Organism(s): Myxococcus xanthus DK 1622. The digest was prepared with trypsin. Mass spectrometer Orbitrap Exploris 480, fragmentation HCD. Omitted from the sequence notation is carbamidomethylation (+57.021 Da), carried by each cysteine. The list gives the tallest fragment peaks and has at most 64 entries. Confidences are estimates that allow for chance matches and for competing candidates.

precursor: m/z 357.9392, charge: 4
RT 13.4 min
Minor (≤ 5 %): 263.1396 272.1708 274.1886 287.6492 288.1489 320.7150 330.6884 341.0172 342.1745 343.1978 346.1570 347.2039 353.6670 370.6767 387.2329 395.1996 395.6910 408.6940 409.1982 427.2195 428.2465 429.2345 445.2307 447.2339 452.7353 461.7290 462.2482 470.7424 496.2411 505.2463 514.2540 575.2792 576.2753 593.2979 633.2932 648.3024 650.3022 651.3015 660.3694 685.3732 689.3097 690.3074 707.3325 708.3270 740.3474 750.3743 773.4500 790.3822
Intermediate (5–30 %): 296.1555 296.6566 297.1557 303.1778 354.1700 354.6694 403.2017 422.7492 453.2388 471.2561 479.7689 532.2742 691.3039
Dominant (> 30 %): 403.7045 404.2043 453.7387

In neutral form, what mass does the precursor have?
The expression (m/z − 1.00728) × 4 evaluates to 1427.728 Da.

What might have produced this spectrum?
{"FSDRPHLSSVAGR": "99%"}

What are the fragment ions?
y3: 303.18
b6: 740.35
b6^2: 370.68
b7^2: 427.22
b9^2: 514.25
y9-NH3^2: 453.74
b8-H2O^2: 461.73
b9-H2O^2: 505.25